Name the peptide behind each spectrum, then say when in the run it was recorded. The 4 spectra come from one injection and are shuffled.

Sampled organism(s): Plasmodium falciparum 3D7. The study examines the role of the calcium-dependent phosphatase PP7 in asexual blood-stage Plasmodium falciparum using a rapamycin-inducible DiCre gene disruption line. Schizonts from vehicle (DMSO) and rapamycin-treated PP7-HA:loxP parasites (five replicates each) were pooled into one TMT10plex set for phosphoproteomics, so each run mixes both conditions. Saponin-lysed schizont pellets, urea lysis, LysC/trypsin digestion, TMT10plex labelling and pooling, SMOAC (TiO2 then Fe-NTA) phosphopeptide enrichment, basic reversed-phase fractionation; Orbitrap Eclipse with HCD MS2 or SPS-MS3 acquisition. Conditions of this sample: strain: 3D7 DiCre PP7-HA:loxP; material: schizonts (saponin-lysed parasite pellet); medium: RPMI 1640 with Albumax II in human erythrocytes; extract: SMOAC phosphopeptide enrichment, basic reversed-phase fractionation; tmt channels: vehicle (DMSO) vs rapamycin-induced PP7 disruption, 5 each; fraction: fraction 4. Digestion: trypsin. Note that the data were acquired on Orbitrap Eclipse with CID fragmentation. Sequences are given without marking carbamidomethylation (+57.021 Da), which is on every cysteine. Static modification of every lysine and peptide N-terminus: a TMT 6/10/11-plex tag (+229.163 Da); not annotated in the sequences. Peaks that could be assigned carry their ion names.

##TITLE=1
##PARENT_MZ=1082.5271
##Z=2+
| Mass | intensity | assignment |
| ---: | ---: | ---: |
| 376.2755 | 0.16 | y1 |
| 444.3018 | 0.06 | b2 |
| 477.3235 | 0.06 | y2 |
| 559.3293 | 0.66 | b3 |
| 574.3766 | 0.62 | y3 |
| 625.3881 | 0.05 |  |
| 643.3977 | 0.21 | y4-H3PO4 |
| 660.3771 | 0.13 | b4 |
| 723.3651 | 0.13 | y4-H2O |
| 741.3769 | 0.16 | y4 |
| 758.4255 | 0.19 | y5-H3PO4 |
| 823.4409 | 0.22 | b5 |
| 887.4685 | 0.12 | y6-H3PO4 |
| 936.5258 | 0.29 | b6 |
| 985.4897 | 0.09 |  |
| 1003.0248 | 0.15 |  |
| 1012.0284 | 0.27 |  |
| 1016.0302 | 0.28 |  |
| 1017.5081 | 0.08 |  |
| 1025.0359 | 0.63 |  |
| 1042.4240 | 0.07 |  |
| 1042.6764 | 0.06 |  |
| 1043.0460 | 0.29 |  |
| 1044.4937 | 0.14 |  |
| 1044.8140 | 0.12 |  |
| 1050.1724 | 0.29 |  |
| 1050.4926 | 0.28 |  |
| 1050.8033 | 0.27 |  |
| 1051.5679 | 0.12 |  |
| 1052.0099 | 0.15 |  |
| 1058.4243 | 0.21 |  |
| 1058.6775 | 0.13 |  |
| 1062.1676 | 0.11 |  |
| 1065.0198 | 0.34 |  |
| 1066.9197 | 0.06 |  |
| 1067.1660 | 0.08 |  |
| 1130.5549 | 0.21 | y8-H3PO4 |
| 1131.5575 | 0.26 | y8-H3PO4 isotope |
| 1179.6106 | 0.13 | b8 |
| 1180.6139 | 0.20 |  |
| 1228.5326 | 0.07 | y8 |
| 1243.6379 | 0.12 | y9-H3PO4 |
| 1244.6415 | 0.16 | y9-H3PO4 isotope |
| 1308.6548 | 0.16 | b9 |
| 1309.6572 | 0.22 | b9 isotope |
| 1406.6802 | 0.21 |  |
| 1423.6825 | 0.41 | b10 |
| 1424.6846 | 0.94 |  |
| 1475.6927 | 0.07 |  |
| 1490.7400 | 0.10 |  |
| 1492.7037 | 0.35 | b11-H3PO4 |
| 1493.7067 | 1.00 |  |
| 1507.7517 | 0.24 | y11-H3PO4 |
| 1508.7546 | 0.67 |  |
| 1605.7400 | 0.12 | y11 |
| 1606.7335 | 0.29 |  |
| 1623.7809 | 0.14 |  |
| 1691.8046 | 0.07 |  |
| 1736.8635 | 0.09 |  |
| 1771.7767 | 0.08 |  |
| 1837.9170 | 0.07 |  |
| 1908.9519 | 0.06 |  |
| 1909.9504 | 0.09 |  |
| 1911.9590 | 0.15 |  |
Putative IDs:
- TLDTYINEEDS[Phospho]PTK, probability 99%
Eluted at 90.5 min

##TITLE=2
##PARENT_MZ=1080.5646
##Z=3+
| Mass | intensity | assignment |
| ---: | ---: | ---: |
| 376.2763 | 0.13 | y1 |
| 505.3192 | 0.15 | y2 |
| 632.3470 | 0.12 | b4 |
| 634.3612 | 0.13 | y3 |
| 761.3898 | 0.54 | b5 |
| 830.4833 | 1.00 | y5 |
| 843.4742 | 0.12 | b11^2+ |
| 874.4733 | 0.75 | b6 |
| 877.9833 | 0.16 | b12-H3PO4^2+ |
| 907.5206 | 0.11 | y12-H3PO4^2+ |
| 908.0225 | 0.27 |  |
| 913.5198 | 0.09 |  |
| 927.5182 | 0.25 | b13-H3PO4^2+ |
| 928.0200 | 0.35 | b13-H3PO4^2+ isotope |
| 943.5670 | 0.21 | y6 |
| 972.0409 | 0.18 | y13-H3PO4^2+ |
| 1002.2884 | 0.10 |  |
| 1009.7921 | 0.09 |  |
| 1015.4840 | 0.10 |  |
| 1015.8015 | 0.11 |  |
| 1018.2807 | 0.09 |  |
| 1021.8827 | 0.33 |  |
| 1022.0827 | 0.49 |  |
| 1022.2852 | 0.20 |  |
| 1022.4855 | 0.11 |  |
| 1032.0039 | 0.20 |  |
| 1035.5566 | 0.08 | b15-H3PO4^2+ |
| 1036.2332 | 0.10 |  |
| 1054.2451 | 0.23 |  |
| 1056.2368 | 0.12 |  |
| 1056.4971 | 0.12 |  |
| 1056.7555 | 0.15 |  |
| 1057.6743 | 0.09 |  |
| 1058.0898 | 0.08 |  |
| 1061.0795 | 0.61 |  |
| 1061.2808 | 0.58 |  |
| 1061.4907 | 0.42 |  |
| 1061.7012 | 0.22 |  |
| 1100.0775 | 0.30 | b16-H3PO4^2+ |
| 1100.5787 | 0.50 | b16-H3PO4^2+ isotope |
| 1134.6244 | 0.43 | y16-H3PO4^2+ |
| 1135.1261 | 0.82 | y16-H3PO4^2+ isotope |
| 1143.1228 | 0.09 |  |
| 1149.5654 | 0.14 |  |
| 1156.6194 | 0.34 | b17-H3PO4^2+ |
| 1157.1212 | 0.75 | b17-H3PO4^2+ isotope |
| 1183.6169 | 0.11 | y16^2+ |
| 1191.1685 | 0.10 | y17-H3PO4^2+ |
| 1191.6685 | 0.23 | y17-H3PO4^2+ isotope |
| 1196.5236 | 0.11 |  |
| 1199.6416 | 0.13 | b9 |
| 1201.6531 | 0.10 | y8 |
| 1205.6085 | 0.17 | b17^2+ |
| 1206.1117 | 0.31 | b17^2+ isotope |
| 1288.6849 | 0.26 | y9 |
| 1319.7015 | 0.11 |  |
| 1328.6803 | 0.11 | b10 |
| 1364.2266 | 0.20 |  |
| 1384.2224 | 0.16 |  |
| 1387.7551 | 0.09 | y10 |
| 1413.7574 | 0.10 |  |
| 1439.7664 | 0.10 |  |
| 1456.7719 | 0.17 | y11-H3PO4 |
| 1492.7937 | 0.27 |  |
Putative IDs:
- SVSEEIPVEEKS[Phospho]VSEEIPVEEK, probability 99%
Eluted at 101.1 min

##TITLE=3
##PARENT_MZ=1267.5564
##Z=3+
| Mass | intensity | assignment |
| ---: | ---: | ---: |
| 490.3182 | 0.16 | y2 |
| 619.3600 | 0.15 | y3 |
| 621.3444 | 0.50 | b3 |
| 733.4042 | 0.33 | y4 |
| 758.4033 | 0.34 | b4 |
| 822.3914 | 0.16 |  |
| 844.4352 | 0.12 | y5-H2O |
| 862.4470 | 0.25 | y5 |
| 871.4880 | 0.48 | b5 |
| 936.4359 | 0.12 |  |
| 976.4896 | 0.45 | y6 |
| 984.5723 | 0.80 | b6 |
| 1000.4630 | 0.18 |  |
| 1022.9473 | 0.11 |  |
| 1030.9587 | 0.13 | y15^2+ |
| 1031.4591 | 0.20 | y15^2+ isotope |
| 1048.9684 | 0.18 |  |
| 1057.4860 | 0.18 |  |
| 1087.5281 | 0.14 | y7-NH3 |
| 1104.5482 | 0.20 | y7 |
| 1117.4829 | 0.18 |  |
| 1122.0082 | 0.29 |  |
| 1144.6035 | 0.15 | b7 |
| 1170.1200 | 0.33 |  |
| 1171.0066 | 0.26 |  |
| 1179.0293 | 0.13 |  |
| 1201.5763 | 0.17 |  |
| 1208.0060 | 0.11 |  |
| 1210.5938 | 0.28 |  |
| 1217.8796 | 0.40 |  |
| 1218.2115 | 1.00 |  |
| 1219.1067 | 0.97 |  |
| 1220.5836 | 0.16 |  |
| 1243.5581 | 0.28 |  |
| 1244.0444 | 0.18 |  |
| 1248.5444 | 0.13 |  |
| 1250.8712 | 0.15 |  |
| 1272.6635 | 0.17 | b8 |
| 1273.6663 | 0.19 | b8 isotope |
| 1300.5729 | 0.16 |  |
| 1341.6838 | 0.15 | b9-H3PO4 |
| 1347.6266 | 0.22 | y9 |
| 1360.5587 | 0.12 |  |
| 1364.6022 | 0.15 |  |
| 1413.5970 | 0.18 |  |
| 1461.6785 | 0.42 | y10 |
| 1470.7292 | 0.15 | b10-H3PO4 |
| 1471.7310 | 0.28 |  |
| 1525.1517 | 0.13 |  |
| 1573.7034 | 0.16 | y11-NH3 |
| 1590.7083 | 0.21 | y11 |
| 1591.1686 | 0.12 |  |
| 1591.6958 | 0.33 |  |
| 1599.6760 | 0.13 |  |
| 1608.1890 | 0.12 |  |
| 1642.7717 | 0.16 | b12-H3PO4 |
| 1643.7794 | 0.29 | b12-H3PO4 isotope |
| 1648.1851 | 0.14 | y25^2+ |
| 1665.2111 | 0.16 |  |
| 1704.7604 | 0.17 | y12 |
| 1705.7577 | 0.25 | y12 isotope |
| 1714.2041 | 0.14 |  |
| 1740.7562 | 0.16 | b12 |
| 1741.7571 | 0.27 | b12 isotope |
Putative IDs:
- IYDHIICQS[Phospho]EGDNNQNENENQNENENK, probability 99%
Eluted at 74.5 min

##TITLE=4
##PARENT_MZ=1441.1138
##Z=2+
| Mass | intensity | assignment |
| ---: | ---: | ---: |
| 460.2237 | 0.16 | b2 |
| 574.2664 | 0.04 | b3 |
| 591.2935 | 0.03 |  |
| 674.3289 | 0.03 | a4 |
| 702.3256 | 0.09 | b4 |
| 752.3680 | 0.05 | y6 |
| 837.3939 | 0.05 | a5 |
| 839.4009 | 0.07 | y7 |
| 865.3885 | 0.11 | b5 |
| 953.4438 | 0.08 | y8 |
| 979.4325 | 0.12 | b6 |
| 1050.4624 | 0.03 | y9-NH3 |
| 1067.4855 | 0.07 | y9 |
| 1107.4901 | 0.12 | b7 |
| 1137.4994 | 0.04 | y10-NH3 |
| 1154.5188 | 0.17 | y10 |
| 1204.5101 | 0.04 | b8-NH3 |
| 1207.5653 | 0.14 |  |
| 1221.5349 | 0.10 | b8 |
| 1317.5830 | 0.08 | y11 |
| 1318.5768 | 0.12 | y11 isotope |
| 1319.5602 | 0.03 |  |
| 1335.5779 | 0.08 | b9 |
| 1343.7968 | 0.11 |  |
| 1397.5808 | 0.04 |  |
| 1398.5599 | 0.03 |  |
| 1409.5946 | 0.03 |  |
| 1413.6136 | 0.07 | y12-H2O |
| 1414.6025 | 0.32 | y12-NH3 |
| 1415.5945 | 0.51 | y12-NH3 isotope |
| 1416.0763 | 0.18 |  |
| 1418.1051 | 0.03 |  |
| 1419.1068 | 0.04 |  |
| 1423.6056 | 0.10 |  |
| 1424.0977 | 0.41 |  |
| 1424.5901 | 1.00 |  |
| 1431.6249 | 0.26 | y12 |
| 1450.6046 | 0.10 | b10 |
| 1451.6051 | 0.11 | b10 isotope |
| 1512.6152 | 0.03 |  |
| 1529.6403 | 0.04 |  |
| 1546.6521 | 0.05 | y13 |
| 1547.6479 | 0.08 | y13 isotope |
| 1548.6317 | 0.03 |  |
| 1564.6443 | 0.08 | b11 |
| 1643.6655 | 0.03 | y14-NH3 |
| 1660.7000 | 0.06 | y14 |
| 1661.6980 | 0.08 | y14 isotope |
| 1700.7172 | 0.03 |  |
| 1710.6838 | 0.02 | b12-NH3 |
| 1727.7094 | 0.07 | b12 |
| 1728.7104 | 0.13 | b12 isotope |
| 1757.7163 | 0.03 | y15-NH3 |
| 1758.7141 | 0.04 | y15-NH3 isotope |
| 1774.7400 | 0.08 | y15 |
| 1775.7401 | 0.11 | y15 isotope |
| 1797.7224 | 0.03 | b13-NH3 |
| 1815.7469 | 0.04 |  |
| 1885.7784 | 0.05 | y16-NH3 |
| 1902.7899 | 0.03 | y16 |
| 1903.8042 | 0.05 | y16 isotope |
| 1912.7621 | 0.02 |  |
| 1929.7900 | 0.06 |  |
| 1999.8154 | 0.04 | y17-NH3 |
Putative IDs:
- DDNQYNQNNDNYSNNSSTQNFR, probability 99%
Eluted at 40.3 min